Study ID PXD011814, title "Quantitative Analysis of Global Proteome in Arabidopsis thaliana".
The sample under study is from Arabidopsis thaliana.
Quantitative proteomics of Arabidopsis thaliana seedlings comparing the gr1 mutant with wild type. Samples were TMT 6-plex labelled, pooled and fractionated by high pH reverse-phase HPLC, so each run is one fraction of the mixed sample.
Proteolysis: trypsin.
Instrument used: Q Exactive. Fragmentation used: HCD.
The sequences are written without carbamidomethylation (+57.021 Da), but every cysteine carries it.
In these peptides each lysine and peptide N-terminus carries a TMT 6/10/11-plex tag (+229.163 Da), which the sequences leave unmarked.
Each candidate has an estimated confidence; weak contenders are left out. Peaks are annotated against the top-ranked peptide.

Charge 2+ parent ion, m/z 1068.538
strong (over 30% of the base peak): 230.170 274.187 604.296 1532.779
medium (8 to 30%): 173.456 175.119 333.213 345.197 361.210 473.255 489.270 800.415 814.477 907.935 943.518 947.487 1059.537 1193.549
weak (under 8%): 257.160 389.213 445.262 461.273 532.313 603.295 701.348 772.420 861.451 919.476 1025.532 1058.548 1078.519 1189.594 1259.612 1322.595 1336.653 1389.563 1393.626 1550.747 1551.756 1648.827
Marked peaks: y1 +R = 175.119 | y2 +V = 274.187 | y3 +D = 389.213 | y7 = 814.477 | y8 +E = 943.518 | y9 +D = 1058.548 | y10 +M = 1189.594 | y11 +F = 1336.653 | y13 +PV = 1532.779 | b1 +M = 361.210 | b2 +Q = 489.270 | b3 +D = 604.296 | b4 +P = 701.348 | b5 +V = 800.415 | b6 +F = 947.487 | b7 +M = 1078.519 | b8 +D = 1193.549 | b9 +E = 1322.595 | b10 +A = 1393.626 | y2-17 = 257.160 | a1 = 333.213 | a2 = 461.273 | a5 = 772.420 | p-18^2 = 1059.537 | intact tag = 230.170
Rank 1: MQDPVFMDEAQLIDVR
Certainty: high, 99%
Modifications: only the fixed ones
Molecular formula: C90[13C]4H151N22[15N]O29S2
Matched intensity: 83%
Backbone bonds with an ion: 13 of 15
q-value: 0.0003